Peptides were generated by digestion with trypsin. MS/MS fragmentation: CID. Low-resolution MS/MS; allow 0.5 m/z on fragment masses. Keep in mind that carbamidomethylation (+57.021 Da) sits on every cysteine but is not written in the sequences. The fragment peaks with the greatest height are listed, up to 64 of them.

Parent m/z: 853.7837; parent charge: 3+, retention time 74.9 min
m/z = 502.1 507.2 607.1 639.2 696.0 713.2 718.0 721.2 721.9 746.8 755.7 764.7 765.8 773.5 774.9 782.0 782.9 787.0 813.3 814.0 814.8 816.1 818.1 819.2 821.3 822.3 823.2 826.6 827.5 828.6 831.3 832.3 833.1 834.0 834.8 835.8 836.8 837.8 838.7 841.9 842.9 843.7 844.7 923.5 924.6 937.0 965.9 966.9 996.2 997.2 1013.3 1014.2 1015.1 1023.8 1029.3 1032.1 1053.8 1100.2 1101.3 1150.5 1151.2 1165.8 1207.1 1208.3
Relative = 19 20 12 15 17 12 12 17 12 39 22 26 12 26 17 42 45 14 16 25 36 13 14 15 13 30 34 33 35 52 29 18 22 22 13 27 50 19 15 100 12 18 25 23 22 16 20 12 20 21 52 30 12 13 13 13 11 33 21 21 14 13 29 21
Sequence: SINNANVLAVAGM[Oxidation]STSPETAIEILK
How sure: 0.90
Alternatives: none
Formula: C109H187N29O39S
Theoretical neutral mass: 2558.3262 Da
Share of listed intensity explained: 26%
Cleavages seen: 10 of 24
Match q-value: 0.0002
Residues whose order the peaks leave open: S1-V7, L8-V10, M13-T15, E18-I21, E22-I23
Fragment matches: 1013.3: y9 | 782.9: y15^2 | 746.8: y14^2 | 1100.2: y10 | 1014.2: y9 iso1 | 822.3: b17^2 | 1207.1: b24^2 | 1150.5: b23^2 | 1101.3: y10 iso1 | 996.2: b10 | 502.1: y4 | 696.0: b7-17 | 1029.3: b21^2 | 713.2: b7 | 718.0: y13^2